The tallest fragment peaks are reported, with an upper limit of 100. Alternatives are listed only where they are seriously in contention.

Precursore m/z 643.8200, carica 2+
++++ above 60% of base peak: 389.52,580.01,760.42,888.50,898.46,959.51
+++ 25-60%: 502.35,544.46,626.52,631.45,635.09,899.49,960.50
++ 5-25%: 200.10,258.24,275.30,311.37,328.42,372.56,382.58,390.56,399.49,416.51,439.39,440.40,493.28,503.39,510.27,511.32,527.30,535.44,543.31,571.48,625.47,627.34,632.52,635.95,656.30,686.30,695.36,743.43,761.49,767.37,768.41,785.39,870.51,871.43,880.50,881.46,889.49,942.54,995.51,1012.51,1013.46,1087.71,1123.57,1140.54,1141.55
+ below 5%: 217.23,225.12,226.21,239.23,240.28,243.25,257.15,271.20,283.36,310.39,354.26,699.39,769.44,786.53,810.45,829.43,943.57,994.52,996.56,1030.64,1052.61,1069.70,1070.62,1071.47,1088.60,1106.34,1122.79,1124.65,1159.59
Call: GAAQAQEEINQK (high, 99%)
PTMs: none; Elemental formula: C52H87N17O21; Precursor mass error: -0.6 ppm; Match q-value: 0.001; From protein: Sll0606 protein (sll0606, Q55723); Protein's organism: Synechocystis sp.; Neutral mass: 1285.625 Da; Residues whose order the peaks leave open: G1-A2
Peak labels:
275.30 y2
502.35 y4
631.45 y5
760.42 y6
888.50 y7
959.51 y8
1087.71 y9
544.46 y9++
580.01 y10++
200.10 b3
527.30 b6
656.30 b7
785.39 b8
898.46 b9
1012.51 b10
1140.54 b11
257.15 y2-H2O
258.24 y2-NH3
743.43 y6-NH3
871.43 y7-NH3
942.54 y8-NH3
1070.62 y9-NH3
535.44 y9-H2O++
510.27 b6-NH3
767.37 b8-H2O
768.41 b8-NH3
880.50 b9-H2O
881.46 b9-NH3
994.52 b10-H2O
995.51 b10-NH3
1123.57 b11-NH3
635.09 precursor-H2O++
503.39 y4 isotope
511.32 b6-NH3 isotope
632.52 y5 isotope
761.49 y6 isotope
769.44 b8-NH3 isotope
786.53 b8 isotope
889.49 y7 isotope
899.49 b9 isotope
943.57 y8-NH3 isotope
960.50 y8 isotope
996.56 b10-NH3 isotope
1013.46 b10 isotope
1071.47 y9-NH3 isotope
1088.60 y9 isotope
1124.65 b11-NH3 isotope

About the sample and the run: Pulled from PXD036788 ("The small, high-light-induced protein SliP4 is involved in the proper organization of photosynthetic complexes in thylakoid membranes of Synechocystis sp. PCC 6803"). The sample is from Synechocystis sp. PCC 6803. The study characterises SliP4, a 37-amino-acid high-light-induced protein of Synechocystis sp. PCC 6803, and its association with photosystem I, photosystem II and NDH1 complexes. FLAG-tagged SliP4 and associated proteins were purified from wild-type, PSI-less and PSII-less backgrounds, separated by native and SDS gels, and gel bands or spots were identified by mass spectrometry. Anti-FLAG pull-down of SliP4:3xFLAG from solubilised membranes, clear-native/SDS-PAGE, Coomassie-stained bands/spots excised, in-gel trypsin digestion; LTQ Orbitrap Velos with CID ion-trap MS/MS. The proteins were cleaved with trypsin. Spectra from LTQ Orbitrap Velos. MS2 resolution: low (0.5 m/z tolerance).